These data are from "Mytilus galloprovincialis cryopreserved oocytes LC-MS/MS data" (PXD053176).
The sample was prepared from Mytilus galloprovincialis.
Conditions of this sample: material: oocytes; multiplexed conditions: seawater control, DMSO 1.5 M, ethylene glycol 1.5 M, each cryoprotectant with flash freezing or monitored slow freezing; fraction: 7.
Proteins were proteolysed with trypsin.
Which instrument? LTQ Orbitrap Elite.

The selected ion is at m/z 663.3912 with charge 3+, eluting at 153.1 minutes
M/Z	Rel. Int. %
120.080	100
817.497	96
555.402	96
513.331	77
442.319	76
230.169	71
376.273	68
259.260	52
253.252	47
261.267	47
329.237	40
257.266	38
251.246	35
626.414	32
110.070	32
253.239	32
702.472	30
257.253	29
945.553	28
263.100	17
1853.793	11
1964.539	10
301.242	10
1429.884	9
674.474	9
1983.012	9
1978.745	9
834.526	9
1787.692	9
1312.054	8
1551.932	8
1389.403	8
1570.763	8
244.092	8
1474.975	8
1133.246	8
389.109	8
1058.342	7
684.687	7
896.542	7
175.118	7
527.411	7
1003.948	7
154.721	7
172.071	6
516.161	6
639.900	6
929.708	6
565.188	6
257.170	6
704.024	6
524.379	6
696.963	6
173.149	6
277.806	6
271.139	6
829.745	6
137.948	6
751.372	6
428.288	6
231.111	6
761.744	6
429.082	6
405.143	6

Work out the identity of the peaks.
376.273 y1 +K[TMT6plex], 513.331 y2 +H, 257.170 y2++, 626.414 y3 +I, 896.542 y6 +GNV, 329.237 b1 +[TMT6plex]-V, 442.319 b2 +I, 555.402 b3 +I, 702.472 b4 +F, 817.497 b5 +D, 945.553 b6 +Q, 301.242 a1, 527.411 a3, 674.474 a4, 172.071 internal-GN, 244.092 internal-DQ, 263.100 internal-FD, 271.139 internal-GNV, 110.070 imm H, 120.080 imm F, 230.169 whole tag

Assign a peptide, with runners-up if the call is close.
[TMT6plex]-VIIFDQFGNVIHK[TMT6plex]
Chance of being right: 0.99

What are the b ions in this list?
b1, b2, b3, b4, b5 and b6.

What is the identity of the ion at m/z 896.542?
m/z 896.542 is labelled y6, which refers to the last 6 residues (GNVIHK), charge 1+.

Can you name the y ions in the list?
y1, y2, y3 and y6.

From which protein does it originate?
Tripartite motif-containing protein 2/3 (MGAL_10B036436, A0A8B6EG28), residues 613 to 625.